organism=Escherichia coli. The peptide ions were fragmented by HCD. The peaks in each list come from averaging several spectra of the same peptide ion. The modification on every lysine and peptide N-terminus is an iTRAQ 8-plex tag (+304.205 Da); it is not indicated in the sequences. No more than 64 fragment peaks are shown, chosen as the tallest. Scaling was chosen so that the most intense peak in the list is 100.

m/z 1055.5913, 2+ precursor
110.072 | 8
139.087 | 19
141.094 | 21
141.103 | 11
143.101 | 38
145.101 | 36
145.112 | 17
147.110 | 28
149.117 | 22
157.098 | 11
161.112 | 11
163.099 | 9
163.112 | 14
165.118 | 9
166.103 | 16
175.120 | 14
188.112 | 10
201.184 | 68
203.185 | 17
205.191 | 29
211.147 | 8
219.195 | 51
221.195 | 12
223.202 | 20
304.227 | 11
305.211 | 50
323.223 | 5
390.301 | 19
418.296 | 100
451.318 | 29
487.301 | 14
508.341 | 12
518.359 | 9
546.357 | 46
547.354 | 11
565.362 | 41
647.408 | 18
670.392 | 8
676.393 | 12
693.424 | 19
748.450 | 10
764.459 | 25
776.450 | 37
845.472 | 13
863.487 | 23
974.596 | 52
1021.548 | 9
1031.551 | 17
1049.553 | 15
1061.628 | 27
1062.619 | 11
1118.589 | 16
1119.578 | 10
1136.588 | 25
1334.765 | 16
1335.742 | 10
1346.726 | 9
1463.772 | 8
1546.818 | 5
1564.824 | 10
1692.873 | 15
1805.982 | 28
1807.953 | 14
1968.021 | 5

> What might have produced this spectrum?
IQTESWSPLAQGGK
Match probability: 0.99

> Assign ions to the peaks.
418.296 b1, 974.596 y7, 305.211 whole tag, 546.357 b2, 565.362 y3, 776.450 b4, 451.318 y1, 1061.628 y8, 1136.588 b7, 764.459 y5, 863.487 b5, 390.301 a1, 693.424 y4, 647.408 b3, 1031.551 b6-H2O, 1118.589 b7-H2O, 1334.765 y10, 1692.873 y13, 1049.553 b6, 845.472 b5-H2O, 676.393 y4-NH3, 508.341 y2, 547.354 y3-H2O, 1062.619 y8+i, 1564.824 y12, 748.450 a4, 1119.578 b7-NH3, 518.359 a2, 1346.726 b9, 1463.772 y11, 211.147 int(PL), 1546.818 y12-H2O

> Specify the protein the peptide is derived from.
Methylglyoxal reductase DkgA (dkgA, Q46857), residues 181 to 194.

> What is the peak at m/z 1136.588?
m/z 1136.588 = b7; the first 7 residues (IQTESWS), charge 1+.